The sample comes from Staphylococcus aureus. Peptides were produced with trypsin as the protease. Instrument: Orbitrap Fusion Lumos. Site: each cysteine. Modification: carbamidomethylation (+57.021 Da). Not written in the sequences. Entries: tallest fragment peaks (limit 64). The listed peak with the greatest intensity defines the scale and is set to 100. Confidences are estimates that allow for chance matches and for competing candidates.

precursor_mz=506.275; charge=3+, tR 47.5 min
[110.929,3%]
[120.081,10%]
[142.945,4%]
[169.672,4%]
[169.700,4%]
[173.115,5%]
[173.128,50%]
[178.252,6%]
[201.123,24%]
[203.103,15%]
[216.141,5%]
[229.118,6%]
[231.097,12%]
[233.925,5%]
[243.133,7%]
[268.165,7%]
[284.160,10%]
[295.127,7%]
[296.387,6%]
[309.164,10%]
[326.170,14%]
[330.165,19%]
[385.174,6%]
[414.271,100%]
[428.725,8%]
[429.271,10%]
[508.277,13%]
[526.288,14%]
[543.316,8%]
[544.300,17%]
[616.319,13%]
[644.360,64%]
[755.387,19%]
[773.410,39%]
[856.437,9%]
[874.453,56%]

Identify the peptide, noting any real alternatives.
TVELTVTETEPGIK (99%)

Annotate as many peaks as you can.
{"414.27": "y4", "644.36": "y6", "874.45": "y8", "173.13": "a2", "773.41": "y7", "201.12": "b2", "755.39": "y7-H2O", "330.17": "b3", "544.30": "b5", "203.10": "internal TE-CO", "526.29": "b5-H2O", "231.10": "internal TE", "856.44": "y8-H2O", "543.32": "y5", "428.73": "y8-H2O++", "268.17": "internal PGI", "243.13": "internal EL", "385.17": "internal TEPG", "229.12": "internal VE"}

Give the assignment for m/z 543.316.
The peak at m/z 543.316 is the ion y5, which here means the last 5 residues (EPGIK), charge 1+.

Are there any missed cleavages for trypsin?
No missed cleavages.

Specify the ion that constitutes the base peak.
It is y4 at m/z 414.271: the last 4 residues (PGIK), charge 1+.